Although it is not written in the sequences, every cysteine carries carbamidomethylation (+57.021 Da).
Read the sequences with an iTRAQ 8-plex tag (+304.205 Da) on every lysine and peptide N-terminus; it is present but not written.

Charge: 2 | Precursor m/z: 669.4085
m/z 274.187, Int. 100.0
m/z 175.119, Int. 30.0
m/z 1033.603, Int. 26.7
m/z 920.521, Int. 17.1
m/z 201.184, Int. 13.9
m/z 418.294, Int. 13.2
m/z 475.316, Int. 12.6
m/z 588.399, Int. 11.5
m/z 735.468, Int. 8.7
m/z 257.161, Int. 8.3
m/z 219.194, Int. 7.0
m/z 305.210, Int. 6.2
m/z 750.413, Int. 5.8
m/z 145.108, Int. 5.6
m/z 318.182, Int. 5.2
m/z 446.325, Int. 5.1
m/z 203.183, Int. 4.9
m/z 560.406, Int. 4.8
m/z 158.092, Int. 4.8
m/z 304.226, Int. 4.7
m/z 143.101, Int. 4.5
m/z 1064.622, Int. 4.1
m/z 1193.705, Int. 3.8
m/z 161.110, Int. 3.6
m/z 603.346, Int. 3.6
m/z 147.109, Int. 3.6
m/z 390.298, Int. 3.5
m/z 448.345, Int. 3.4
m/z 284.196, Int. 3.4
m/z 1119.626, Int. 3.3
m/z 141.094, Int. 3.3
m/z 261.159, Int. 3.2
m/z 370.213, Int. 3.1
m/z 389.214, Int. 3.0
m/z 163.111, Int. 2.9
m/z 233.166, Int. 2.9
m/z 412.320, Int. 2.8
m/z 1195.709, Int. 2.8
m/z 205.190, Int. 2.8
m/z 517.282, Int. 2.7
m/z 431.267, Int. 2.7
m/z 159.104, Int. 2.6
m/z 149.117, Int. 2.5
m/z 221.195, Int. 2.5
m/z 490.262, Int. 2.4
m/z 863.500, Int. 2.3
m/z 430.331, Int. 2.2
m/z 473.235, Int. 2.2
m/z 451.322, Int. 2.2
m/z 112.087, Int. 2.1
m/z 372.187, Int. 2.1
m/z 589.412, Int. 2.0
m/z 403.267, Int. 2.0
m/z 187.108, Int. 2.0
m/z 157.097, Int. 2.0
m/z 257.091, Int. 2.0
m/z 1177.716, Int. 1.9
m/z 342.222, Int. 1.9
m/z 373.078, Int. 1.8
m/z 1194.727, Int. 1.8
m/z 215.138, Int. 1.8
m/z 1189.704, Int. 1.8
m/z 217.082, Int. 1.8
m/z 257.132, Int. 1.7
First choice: LGLFLTDVR (99%)
PTMs: only the fixed ones | Calculated monoisotopic mass: 1336.8021 Da | Error: +0.2 ppm | Bonds covered: 8 of 8 | Source protein: ABC transporter domain-containing protein (PTTT1_LOCUS23513, A0A8J9T3L7) | Position in protein: 1287-1295 | Protein's organism: Phaeodactylum tricornutum
Peak assignments: 112.087 (imm(R-NH3)); 158.092 (y1-NH3); 175.119 (y1); 215.138 (internal LT); 217.082 (internal TD); 233.166 (internal LF-CO); 257.161 (y2-NH3); 261.159 (internal LF); 274.187 (y2); 305.210 (tag ion); 318.182 (internal GLF); 372.187 (y3-NH3); 389.214 (y3); 390.298 (a1); 418.294 (b1); 431.267 (internal GLFL); 473.235 (y4-NH3); 475.316 (b2); 490.262 (y4); 560.406 (a3); 588.399 (b3); 603.346 (y5); 735.468 (b4); 750.413 (y6); 863.500 (y7); 920.521 (y8); 1064.622 (b7)

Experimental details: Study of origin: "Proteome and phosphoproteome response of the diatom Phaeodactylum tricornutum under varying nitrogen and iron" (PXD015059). The sample was obtained from Phaeodactylum tricornutum. Sample details: material: cells. Protein digestion was performed with trypsin. The data come from LTQ Orbitrap Velos.